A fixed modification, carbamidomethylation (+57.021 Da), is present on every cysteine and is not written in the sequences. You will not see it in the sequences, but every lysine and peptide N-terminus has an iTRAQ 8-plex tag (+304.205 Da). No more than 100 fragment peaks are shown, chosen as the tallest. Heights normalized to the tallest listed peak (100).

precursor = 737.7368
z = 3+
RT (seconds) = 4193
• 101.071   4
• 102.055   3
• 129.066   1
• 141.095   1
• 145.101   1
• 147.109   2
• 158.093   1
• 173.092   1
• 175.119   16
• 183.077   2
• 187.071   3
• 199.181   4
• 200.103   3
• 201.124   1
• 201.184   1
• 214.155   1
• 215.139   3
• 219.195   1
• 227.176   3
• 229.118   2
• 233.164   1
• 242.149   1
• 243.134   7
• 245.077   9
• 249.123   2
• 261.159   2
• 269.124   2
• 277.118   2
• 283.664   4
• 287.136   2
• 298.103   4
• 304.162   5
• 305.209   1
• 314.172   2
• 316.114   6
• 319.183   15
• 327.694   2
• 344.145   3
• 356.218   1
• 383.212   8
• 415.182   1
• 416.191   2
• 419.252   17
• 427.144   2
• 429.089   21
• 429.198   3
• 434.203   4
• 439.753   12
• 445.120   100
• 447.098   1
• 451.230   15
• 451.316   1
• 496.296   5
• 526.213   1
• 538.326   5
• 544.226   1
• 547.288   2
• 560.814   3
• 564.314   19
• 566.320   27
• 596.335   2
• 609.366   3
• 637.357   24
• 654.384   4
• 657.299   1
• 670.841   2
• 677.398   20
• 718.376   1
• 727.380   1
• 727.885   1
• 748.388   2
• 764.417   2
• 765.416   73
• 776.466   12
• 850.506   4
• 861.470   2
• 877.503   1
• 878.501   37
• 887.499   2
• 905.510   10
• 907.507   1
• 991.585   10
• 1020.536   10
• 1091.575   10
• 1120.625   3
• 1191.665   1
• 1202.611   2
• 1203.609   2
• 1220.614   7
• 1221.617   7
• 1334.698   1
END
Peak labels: 175.12 [y1], 304.16 [y2], 451.23 [y3], 564.31 [y4], 677.40 [y5], 776.47 [y6], 905.51 [y7], 1020.54 [y8], 1091.58 [y9], 1220.61 [y10], 419.25 [b1], 566.32 [b2], 637.36 [b3], 765.42 [b4], 878.50 [b5], 991.59 [b6], 1120.63 [b7], 1191.67 [b8], 158.09 [y1-NH3], 287.14 [y2-NH3], 434.20 [y3-NH3], 547.29 [y4-NH3], 887.50 [y7-H2O], 1202.61 [y10-H2O], 748.39 [b4-NH3], 861.47 [b5-NH3], 538.33 [a2], 609.37 [a3], 850.51 [a5], 187.07 [AD internal], 199.18 [II-CO internal], 200.10 [AQ internal], 201.12 [EV-CO internal], 214.16 [QI-CO internal], 215.14 [IE-CO internal], 227.18 [II internal], 229.12 [EV internal], 233.16 [LF-CO internal], 242.15 [QI internal], 243.13 [IE internal], 245.08 [DE internal], 249.12 [FE-CO internal], 261.16 [LF internal], 277.12 [FE internal], 298.10 [EAD-H2O internal], 314.17 [IEA internal], 316.11 [EAD internal], 344.15 [DEV internal], 356.22 [IIE internal], 415.18 [ADEV internal], 429.20 [IEAD internal], 101.07 [immonium Q], 102.06 [immonium E], 305.21 [intact tag], 1203.61 [y10-H2O M+1], 1221.62 [y10 M+1]
ID: NFAQIIEADEVLLFER (0.99)
Theoretical neutral mass: 2210.1890 Da
Bond coverage: 15 of 15
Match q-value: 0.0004
Protein match: Ras-related GTP-binding protein A (Rraga, Q63486)
Measured neutral mass: 2210.189 Da

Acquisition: The biological source of the sample is Rattus rattus. Recorded for this sample: material: INS-1E insulinoma cells; strain: INS-1E. Peptides were generated by digestion with trypsin. Instrument: LTQ Orbitrap Velos; fragmentation: HCD.